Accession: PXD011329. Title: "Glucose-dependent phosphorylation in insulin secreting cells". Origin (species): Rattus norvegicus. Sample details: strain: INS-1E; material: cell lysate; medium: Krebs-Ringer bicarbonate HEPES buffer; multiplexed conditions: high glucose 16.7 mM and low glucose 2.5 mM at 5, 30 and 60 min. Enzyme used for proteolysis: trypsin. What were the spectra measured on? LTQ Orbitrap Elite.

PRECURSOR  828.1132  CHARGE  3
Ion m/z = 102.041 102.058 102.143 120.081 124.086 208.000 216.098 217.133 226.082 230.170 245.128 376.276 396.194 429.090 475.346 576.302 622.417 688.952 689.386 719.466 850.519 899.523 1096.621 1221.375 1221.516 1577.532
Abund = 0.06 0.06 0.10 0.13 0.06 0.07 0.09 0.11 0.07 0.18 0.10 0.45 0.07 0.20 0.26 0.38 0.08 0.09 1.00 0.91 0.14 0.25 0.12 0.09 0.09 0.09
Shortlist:
1) [TMT6plex]-C[Carbamidomethyl]SVLPLSQNQEFMPFVK[TMT6plex] (99%)
Modifications: a TMT 6/10/11-plex tag on the N-terminus, carbamidomethylation on C1 and a TMT 6/10/11-plex tag on K17 | Monoisotopic mass: 2481.3166 Da | Error: +0.5 ppm | Matched intensity: 75% | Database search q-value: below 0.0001 | Taxon: Rattus norvegicus | Neutral mass: 2481.318 Da
Interpreted peaks: [(689.386, "b4"), (719.466, "y4"), (376.276, "y1"), (576.302, "b3"), (475.346, "y2"), (899.523, "b6"), (230.170, "cleaved tag"), (120.081, "Imm-F"), (217.133, "int. PF-28"), (245.128, "int. PF"), (216.098, "int. SQ"), (622.417, "y3")]